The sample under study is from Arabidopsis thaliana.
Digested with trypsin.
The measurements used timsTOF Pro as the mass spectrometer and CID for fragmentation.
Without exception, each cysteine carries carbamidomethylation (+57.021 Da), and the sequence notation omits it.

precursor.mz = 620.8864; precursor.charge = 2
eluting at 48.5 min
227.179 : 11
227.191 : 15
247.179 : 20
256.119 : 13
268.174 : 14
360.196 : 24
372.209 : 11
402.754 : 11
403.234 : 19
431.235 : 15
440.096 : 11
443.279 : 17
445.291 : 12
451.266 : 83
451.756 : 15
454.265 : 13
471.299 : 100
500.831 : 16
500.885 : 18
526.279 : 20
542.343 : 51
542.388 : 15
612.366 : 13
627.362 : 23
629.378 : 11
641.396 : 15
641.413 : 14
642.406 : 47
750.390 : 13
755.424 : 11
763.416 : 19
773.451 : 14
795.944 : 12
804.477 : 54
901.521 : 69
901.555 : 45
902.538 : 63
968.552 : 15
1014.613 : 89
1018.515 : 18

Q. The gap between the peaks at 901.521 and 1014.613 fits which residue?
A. Here the gap is 113.092, a match for leucine or isoleucine (L/I) with its residue mass of 113.084.

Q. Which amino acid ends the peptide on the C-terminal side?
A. K, lysine.

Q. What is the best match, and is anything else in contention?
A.
- LILPYVAPVQK (prob. 0.99)

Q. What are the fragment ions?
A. [(227.179, "b2"), (360.196, "PYV internal"), (431.235, "PYVA internal"), (451.266, "y8++"), (454.265, "y4-NH3"), (471.299, "y4"), (542.343, "y5"), (627.362, "PYVAPV internal"), (641.396, "y6"), (804.477, "y7"), (901.521, "y8"), (1014.613, "y9")]